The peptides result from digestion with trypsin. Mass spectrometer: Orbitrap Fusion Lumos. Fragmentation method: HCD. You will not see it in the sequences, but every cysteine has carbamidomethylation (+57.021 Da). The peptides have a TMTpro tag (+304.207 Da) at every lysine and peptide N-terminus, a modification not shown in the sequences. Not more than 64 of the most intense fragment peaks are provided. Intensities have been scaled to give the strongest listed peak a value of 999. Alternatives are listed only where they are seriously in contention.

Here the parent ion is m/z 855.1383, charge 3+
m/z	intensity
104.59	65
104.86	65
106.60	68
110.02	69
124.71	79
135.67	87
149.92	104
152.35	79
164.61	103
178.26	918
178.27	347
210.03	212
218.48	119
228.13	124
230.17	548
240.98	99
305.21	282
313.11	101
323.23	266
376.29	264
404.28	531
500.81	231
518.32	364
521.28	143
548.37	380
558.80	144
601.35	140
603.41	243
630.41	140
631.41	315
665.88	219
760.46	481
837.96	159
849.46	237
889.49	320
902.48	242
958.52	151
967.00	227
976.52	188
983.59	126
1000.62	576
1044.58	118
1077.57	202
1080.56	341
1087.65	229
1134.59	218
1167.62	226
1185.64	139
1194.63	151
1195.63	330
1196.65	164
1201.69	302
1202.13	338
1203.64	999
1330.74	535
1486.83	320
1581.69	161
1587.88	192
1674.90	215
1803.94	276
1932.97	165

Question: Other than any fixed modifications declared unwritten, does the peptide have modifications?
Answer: No modifications to list.

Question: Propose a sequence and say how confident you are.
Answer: {"VNLEESTGVENSPAGARPK": "very high, 99%"}

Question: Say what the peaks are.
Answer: [(548.37, "y2 +PK"), (1000.62, "y7"), (500.81, "y7++"), (1087.65, "y8 +S"), (1201.69, "y9 +N"), (601.35, "y9++"), (1330.74, "y10 +E"), (665.88, "y10++"), (1486.83, "y12 +GV"), (1587.88, "y13 +T"), (1674.90, "y14 +S"), (837.96, "y14++"), (1803.94, "y15 +E"), (902.48, "y15++"), (1932.97, "y16 +E"), (967.00, "y16++"), (1080.56, "y18++ +NL"), (404.28, "b1 +V"), (518.32, "b2 +N"), (631.41, "b3 +L"), (760.46, "b4 +E"), (889.49, "b5 +E"), (976.52, "b6 +S"), (1077.57, "b7 +T"), (1134.59, "b8 +G"), (983.59, "y7-NH3"), (958.52, "b6-H2O"), (376.29, "a1"), (603.41, "a3"), (849.46, "precursor-NH3+++"), (228.13, "NL internal"), (305.21, "intact tag")]